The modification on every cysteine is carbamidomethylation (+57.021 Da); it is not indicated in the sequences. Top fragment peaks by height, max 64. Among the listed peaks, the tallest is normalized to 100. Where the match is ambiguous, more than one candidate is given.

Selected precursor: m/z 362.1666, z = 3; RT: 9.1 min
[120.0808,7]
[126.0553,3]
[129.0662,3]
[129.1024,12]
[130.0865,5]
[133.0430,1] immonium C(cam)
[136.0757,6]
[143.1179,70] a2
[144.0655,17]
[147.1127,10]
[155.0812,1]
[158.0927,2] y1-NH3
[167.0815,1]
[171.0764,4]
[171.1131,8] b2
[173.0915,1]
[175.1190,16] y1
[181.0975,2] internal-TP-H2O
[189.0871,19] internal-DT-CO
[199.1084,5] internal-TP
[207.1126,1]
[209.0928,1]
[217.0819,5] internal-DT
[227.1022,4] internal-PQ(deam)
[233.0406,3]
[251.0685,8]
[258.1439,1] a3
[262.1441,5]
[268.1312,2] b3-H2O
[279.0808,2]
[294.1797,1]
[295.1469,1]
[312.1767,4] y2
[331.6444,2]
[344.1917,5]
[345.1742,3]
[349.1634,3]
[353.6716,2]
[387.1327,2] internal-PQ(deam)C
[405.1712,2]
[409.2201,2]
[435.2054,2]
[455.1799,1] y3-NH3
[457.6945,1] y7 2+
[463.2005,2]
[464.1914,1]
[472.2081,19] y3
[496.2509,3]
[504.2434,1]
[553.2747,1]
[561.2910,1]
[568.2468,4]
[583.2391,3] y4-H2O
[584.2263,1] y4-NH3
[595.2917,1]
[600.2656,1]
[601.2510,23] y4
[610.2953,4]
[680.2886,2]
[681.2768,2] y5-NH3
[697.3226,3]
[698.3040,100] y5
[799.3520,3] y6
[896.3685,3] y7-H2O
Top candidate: GIDTPQ(deam)CHR
Probability: 99%
Alternative assignments: n/a
Theoretical neutral mass: 1083.4767 Da

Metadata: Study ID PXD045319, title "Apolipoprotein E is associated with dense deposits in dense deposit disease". Sample origin: Homo sapiens. enzyme=trypsin.